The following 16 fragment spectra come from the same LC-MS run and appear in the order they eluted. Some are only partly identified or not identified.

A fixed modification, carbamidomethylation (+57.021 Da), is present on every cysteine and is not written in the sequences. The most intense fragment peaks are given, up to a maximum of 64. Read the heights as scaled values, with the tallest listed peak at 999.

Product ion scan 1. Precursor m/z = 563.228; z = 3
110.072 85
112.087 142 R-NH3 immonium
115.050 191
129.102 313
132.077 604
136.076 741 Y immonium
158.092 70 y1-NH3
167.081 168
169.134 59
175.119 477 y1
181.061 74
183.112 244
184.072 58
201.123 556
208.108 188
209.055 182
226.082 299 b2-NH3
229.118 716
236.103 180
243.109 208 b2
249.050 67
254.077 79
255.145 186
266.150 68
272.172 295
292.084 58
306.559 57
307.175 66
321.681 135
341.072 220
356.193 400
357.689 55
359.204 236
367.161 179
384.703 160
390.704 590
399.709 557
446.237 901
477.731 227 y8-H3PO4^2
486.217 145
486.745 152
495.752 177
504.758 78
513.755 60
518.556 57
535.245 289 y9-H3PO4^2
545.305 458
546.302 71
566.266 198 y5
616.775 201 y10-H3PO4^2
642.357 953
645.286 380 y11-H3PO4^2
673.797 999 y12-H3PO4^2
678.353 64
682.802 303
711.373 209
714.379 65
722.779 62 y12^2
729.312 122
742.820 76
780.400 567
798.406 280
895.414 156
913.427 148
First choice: NQGGYDRYS(ph)GGNYR with an M+1 precursor
Estimated probability: 55%
Alternatives: none found

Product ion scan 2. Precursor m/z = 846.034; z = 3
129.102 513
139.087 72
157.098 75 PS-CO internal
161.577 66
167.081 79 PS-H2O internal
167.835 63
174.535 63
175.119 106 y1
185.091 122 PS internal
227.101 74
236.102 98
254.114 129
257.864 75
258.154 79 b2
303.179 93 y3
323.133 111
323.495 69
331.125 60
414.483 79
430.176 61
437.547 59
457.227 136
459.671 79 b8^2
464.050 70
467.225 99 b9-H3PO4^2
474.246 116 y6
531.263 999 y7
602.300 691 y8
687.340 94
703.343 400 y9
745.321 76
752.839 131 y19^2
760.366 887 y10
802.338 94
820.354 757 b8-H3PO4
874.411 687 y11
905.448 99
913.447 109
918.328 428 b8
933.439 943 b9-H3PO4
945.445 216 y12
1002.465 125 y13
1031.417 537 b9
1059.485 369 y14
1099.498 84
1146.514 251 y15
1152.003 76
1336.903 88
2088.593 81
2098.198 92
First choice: TRAYS(ph)GSDLPSSSSGGANGTAGGGGGAR with an M+1 precursor
Estimated probability: 65%
Alternatives: TRAYSGS(ph)DLPSSSSGGANGTAGGGGGAR with an M+1 precursor (prob. 25%); T(ph)RAYSGSDLPSSSSGGANGTAGGGGGAR with an M+1 precursor (prob. 5%)

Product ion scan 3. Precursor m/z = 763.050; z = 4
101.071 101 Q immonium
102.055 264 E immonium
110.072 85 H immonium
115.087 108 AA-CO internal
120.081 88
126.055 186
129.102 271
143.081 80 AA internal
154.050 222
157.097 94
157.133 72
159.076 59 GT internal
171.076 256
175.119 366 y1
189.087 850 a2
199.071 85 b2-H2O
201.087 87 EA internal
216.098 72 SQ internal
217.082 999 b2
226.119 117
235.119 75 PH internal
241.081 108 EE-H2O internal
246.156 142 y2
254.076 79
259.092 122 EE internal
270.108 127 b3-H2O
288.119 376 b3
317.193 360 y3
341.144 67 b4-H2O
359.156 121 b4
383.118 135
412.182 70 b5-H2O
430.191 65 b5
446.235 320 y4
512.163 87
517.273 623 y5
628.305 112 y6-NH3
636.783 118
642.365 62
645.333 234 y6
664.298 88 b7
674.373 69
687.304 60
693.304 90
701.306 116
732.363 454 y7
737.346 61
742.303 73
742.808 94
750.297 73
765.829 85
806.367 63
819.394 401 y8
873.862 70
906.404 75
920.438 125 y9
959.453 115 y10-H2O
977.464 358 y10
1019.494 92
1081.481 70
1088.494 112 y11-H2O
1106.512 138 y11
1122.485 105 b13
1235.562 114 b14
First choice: SEAAAPHTDAGGGLS(ph)S(ph)DEEEGTSSQAEAAR with an M+1 precursor
Estimated probability: 75%
Alternatives: SEAAAPHT(ph)DAGGGLS(ph)SDEEEGTSSQAEAAR with an M+1 precursor (prob. 10%); SEAAAPHT(ph)DAGGGLSS(ph)DEEEGTSSQAEAAR with an M+1 precursor (prob. 10%)

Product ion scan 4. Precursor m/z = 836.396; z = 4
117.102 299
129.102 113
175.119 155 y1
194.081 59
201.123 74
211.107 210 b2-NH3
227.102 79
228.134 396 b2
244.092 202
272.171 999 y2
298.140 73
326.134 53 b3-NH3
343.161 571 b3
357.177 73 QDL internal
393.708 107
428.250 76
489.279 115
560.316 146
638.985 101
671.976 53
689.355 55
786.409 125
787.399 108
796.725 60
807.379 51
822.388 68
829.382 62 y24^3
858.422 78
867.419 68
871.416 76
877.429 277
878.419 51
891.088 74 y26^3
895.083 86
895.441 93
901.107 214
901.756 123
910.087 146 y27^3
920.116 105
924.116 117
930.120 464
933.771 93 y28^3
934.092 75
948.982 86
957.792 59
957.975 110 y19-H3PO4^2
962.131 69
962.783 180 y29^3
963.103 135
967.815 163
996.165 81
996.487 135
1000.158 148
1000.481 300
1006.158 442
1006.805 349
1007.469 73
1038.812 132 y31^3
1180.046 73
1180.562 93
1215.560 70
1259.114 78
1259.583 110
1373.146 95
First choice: VQDLSAGGQGSLTDSGPERRPEGPGAQAPSS(ph)PR with an M+1 precursor
Estimated probability: 60%
Alternatives: VQDLSAGGQGSLTDSGPERRPEGPGAQAPS(ph)SPR with an M+1 precursor (prob. 10%)

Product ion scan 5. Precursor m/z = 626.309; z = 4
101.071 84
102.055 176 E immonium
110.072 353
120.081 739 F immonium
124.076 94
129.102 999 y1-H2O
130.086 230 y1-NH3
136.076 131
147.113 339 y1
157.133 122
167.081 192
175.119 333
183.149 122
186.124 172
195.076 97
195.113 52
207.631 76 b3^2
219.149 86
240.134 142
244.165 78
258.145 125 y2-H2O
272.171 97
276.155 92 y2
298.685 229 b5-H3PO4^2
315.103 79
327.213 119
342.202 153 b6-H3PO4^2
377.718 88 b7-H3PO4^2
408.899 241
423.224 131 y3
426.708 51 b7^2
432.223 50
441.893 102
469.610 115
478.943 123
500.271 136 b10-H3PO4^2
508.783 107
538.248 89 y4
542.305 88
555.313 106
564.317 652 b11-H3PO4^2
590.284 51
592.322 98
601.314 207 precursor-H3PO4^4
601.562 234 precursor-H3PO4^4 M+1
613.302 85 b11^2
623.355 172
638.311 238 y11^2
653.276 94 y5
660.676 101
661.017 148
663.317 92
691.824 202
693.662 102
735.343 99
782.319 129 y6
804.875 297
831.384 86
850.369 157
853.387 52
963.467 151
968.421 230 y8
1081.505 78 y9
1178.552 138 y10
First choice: TRRLS(ph)SASTGKPPLSVEDDFEK with an M+2 precursor
Estimated probability: 70%
Alternatives: T(ph)RRLSSASTGKPPLSVEDDFEK with an M+2 precursor (prob. 15%); TRRLSS(ph)ASTGKPPLSVEDDFEK with an M+2 precursor (prob. 10%)

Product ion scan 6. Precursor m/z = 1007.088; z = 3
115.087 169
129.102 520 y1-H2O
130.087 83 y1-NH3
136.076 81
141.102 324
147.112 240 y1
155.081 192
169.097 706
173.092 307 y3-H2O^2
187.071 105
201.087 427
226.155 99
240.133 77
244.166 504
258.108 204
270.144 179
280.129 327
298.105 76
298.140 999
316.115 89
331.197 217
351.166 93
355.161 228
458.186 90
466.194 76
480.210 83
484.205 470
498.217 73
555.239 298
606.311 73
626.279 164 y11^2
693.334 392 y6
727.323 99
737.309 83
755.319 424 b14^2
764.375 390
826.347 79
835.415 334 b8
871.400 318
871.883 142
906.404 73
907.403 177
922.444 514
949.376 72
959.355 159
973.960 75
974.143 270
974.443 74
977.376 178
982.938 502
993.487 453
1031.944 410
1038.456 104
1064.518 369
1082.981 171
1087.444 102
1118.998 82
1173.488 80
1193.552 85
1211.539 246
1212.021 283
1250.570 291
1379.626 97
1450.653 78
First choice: LPALSHSEGEEDEDEEEDEGKGWSSEK with an M+1 precursor
Estimated probability: 55%
Alternatives: none found

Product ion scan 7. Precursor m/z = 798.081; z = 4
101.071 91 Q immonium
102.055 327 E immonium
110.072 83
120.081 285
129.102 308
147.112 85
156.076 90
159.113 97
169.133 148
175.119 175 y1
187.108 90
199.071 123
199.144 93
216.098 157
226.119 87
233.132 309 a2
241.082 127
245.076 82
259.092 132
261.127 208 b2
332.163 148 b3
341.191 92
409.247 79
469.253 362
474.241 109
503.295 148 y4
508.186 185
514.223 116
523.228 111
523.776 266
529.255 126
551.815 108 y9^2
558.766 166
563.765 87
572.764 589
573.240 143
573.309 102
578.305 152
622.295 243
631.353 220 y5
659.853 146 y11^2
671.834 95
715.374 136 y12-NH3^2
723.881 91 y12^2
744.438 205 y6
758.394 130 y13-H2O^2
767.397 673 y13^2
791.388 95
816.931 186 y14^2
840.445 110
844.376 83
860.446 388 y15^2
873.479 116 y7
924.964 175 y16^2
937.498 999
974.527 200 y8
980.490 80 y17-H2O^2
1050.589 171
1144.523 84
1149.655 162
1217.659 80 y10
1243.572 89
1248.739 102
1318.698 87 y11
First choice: M(ox)LAES(ph)DES(ph)GDEESVSQTDKTELQNTLR with an M+1 precursor
Estimated probability: 98%
Alternatives: none found
PTMs: oxidation on M1, phosphorylation on S5 and phosphorylation on S8

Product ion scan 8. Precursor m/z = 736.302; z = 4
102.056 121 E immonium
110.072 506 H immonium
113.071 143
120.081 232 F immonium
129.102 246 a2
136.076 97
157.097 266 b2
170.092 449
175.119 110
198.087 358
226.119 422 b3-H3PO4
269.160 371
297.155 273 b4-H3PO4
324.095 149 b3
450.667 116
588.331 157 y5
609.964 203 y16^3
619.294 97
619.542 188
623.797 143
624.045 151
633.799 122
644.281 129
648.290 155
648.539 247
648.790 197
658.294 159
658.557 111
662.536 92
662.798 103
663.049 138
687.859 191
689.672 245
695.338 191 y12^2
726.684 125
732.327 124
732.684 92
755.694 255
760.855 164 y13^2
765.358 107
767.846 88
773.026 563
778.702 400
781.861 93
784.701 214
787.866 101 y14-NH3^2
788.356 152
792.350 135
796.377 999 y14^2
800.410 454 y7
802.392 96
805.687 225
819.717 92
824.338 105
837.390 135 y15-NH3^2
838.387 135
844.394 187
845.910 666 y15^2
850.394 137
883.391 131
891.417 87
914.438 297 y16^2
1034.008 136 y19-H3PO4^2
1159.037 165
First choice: VGS(ph)ASS(ph)EGS(ph)IHVAMGNFRDPDRMPGK
Estimated probability: 40%
Alternatives: VGS(ph)AS(ph)SEGS(ph)IHVAMGNFRDPDRMPGK (prob. 35%); VGS(ph)AS(ph)S(ph)EGSIHVAMGNFRDPDRMPGK (prob. 10%)

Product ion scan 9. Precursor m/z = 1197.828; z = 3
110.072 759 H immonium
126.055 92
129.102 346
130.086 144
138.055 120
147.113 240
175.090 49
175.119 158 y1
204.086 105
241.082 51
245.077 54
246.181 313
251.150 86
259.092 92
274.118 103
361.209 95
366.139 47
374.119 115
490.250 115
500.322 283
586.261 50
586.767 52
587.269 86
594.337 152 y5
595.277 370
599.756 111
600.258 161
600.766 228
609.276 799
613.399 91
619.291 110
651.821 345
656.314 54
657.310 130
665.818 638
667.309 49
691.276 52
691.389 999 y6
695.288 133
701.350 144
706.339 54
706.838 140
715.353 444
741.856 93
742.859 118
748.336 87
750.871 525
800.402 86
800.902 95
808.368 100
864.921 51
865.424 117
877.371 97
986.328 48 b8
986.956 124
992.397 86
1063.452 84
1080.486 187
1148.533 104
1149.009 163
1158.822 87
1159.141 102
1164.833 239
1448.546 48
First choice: KGTCS(ph)DQEYDQYSLEDEEEFDHLPPPQPR with an M+2 precursor
Estimated probability: 30%
Alternatives: KGT(ph)CSDQEYDQYSLEDEEEFDHLPPPQPR with an M+2 precursor (prob. 15%)

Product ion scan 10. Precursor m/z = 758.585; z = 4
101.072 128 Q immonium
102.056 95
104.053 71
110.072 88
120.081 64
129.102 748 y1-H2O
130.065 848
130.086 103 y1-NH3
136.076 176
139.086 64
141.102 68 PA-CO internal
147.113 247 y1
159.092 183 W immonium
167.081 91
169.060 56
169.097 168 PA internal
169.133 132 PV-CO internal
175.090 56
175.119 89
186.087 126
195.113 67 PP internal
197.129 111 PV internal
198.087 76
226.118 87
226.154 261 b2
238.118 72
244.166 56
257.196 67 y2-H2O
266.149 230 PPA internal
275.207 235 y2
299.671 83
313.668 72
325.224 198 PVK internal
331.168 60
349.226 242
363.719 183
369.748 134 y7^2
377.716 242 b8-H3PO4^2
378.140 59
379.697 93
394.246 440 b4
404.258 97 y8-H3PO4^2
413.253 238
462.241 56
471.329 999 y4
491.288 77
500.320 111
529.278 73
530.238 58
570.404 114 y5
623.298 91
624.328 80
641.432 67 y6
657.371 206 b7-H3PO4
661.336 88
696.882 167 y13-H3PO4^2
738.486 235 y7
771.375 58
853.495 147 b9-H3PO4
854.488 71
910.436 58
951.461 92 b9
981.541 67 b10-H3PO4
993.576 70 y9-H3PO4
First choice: KPPAPPS(ph)PVQS(ph)QS(ph)PSTNWS(ph)PAVPVKK
Estimated probability: 75%
Alternatives: KPPAPPS(ph)PVQSQS(ph)PS(ph)TNWS(ph)PAVPVKK (prob. 5%)

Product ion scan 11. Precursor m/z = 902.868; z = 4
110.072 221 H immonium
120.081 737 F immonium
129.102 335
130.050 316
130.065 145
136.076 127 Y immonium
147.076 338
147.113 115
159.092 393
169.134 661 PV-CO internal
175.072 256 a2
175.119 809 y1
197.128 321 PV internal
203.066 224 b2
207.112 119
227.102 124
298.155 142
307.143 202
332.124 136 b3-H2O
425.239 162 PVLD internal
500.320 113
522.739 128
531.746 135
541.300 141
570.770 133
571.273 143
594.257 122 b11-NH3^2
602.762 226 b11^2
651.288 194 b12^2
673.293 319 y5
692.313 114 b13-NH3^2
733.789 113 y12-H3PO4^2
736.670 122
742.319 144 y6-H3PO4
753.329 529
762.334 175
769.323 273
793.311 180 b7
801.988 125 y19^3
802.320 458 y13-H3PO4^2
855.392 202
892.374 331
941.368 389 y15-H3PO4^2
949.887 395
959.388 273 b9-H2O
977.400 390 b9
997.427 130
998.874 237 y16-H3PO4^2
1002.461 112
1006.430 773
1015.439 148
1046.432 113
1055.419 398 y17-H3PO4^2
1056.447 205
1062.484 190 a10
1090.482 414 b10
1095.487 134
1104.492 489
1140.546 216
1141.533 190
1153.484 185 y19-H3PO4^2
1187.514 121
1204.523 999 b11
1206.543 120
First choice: DSFDDRGPSLNPVLDYDHGSRS(ph)QES(ph)GYYDR with an M+1 precursor
Estimated probability: 45%
Alternatives: DSFDDRGPSLNPVLDYDHGS(ph)RSQES(ph)GYYDR with an M+1 precursor (prob. 40%)

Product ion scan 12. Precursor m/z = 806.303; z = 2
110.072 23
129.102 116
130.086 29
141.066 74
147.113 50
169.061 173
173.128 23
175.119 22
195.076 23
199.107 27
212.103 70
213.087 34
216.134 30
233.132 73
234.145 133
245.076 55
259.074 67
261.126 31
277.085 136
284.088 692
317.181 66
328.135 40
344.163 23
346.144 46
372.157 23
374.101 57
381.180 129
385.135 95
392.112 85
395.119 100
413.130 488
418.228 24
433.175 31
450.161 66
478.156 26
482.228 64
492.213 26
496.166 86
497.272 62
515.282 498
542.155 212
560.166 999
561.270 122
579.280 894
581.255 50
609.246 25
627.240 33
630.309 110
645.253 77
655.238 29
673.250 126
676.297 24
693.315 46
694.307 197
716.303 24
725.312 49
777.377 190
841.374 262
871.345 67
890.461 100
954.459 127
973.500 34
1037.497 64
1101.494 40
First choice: not identified

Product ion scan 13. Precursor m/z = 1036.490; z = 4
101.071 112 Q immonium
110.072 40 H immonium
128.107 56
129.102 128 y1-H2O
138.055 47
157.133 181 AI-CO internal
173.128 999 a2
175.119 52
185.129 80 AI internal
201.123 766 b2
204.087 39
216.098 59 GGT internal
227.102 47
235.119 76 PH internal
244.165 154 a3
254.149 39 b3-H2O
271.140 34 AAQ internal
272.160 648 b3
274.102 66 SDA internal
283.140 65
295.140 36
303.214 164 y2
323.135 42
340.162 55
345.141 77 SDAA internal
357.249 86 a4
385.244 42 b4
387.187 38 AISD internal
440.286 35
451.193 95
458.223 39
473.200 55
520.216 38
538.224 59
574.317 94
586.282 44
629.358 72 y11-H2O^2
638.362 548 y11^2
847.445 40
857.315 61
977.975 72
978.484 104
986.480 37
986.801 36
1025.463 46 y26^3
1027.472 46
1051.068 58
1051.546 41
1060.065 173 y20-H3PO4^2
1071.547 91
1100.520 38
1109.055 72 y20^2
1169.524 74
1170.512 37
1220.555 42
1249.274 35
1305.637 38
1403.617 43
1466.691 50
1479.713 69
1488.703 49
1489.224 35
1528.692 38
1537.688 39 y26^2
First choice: TVAISDAAQLPHDYCTT(ph)PGGTLFSTT(ph)PGGTRIIYDRK with an M+2 precursor
Estimated probability: 20%
Alternatives: TVAISDAAQLPHDYCTT(ph)PGGTLFS(ph)TTPGGTRIIYDRK with an M+2 precursor (prob. 10%); TVAIS(ph)DAAQLPHDYCTTPGGTLFSTT(ph)PGGTRIIYDRK with an M+2 precursor (prob. 5%)

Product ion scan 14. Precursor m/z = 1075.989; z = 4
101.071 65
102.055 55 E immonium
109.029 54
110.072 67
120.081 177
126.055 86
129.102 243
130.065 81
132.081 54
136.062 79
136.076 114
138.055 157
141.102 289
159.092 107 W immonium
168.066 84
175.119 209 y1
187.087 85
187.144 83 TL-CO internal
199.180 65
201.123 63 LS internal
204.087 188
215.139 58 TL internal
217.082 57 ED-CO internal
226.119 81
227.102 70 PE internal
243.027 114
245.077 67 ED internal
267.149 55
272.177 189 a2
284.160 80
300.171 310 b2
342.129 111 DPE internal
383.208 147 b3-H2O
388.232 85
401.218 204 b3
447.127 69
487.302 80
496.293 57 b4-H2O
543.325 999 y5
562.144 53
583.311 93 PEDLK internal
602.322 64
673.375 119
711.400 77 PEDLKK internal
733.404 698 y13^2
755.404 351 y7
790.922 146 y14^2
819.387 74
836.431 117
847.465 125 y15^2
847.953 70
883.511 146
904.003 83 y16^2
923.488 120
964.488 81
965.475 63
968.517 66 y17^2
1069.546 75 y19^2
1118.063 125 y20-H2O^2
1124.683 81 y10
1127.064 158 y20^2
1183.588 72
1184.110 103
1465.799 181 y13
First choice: LWTLSANDM(ox)EDDS(ph)MDLIDSDELLDPEDLKKPDPASLR with an M+2 precursor
Estimated probability: 35%
Alternatives: LWTLSANDMEDDS(ph)M(ox)DLIDSDELLDPEDLKKPDPASLR with an M+2 precursor (prob. 30%); LWTLS(ph)ANDM(ox)EDDSMDLIDSDELLDPEDLKKPDPASLR with an M+2 precursor (prob. 20%)

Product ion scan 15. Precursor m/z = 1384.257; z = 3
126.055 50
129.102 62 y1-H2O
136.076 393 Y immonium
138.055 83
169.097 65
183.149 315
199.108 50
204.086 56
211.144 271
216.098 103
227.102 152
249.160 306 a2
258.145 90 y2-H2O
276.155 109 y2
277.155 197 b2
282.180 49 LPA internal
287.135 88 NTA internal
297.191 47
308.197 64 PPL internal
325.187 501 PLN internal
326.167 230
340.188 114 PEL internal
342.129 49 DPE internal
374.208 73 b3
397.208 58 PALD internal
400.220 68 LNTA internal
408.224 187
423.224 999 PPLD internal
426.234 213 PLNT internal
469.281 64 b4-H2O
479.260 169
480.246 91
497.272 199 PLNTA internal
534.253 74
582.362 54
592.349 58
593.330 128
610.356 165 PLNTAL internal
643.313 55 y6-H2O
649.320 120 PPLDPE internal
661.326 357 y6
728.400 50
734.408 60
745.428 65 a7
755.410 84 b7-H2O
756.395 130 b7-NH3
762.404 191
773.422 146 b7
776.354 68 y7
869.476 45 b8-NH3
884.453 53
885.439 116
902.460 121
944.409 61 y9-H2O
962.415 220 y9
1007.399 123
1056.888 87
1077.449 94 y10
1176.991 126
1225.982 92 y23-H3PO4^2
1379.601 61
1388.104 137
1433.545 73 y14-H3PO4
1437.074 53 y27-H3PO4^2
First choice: YLPLNTALYEPPLDPELPALDS(ph)DGDS(ph)DDGEDGRGDEK with an M+2 precursor
Estimated probability: 85%
Alternatives: none found
PTMs: phosphorylation on S22 and phosphorylation on S26

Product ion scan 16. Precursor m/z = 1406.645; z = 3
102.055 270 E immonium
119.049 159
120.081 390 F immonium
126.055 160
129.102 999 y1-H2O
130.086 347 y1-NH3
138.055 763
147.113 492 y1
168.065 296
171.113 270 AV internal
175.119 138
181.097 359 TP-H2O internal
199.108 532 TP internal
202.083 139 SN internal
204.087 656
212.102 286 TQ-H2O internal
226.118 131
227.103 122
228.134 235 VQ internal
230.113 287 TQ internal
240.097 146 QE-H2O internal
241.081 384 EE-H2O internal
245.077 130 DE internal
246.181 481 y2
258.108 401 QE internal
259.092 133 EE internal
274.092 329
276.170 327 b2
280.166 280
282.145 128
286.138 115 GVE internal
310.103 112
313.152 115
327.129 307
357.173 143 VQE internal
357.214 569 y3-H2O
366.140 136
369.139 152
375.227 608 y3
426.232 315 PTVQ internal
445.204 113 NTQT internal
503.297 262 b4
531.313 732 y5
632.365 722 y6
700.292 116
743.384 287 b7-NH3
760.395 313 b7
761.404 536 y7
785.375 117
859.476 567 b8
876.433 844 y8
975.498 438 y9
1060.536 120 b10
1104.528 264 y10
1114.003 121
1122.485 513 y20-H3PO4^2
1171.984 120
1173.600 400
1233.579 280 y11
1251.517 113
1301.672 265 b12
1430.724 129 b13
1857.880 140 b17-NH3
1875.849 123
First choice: FKVQGEAVSNIQENTQTPTVQEES(ph)EEEEVDETGVEVK with an M+2 precursor
Estimated probability: 50%
Alternatives: FKVQGEAVSNIQENTQT(ph)PTVQEESEEEEVDETGVEVK with an M+2 precursor (prob. 25%); FKVQGEAVSNIQENTQTPT(ph)VQEESEEEEVDETGVEVK with an M+2 precursor (prob. 15%)

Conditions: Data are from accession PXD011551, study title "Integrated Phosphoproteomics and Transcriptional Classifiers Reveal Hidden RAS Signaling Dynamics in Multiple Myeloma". The sample was taken from Homo sapiens. Phosphoproteomics of human multiple myeloma cell lines to study RAS-related signaling. Here two lines, MM.1S and AMO-1, are profiled in three biological replicates each, label-free. Cells lysed in guanidine HCl, trypsin digested, desalted on C18, phosphopeptides enriched by Fe3+-IMAC; nanoLC 3.5 h gradient on C18, Q Exactive Plus, data-dependent HCD, label-free. Sample details: health: multiple myeloma; strain: AMO-1; extract: phosphopeptide enrichment (Fe3+-IMAC). The peptides result from digestion with trypsin. Recorded with HCD fragmentation (instrument: Q Exactive Plus).